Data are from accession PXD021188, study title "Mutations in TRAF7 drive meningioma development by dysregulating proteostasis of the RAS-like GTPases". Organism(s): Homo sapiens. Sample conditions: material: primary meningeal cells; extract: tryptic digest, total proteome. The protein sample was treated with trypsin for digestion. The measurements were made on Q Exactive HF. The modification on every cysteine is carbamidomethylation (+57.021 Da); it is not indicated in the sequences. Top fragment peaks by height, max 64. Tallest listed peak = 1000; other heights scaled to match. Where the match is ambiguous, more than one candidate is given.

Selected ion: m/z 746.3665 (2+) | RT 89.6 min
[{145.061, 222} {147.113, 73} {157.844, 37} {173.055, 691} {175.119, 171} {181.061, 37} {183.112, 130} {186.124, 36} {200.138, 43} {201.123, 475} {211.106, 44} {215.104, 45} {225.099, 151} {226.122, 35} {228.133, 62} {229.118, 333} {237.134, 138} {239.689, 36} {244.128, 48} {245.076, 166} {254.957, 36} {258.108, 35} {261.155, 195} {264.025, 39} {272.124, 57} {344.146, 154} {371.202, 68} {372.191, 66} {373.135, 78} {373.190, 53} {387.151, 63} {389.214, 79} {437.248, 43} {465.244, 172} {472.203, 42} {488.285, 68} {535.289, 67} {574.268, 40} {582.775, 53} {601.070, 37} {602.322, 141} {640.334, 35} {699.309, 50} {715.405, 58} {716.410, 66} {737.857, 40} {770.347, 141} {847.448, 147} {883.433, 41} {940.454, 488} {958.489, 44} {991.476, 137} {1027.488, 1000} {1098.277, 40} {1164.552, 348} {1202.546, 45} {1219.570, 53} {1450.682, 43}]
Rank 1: DIVHSGLAYTMER
Assignment confidence: 99%
Next best: none
Mass error: -0.2 ppm
Intensity explained: 54%
Bond coverage: 8 of 12
Protein: Glutamate dehydrogenase 1, mitochondrial (GLUD1, P00367)
Assignments: SG internal 145.061; y1 175.119; a2 201.123; b2-H2O 211.106; HS internal 225.099; b2 229.118; VH internal 237.134; a4 437.248; b4 465.244; y10-NH3(2+) 574.268; y10(2+) 582.775; y5 699.309; prec-NH3(2+) 737.857; y6 770.347; y7 883.433; y8 940.454; y9 1027.488; y10 1164.552